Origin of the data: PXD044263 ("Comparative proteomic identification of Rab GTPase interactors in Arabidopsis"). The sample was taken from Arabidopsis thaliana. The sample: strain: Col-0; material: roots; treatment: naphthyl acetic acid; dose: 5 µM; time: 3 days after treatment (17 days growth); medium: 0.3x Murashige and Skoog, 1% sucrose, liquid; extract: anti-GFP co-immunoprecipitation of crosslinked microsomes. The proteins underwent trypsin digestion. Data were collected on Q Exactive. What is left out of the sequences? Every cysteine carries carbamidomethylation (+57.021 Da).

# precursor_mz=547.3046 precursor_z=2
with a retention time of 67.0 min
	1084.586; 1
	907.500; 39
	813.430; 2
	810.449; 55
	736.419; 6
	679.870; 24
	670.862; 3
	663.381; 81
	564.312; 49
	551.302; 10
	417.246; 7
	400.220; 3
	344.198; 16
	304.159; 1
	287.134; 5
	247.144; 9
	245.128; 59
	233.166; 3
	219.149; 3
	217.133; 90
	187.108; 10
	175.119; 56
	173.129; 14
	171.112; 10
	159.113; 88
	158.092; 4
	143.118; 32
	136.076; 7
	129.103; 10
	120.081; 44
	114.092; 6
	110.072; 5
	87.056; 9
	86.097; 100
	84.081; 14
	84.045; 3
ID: SVPFVFLER (99%)
Elemental formula: C53H80N12O13
Monoisotopic mass: 1092.5968 Da
Precursor mass error: -1.9 ppm
Explained intensity: 82%
Bonds covered: 7 of 8
Protein: Vesicle-associated membrane protein 727 (VAMP727, Q9M376)
Protein positions: 76-84
Protein's organism: Arabidopsis thaliana
Neutral mass: 1092.595 Da
Fragment annotation: 175.119 -> y1, 304.159 -> y2, 417.246 -> y3, 564.312 -> y4, 663.381 -> y5, 810.449 -> y6, 907.500 -> y7, 187.108 -> b2, 158.092 -> y1-NH3, 287.134 -> y2-NH3, 400.220 -> y3-NH3, 159.113 -> a2, 217.133 -> internal PF-CO, 219.149 -> internal FV-CO, 245.128 -> internal PF, 247.144 -> internal FV, 344.198 -> internal VPF, 84.045 -> imm(E-H2O), 86.097 -> imm(L/I), 120.081 -> imm(F)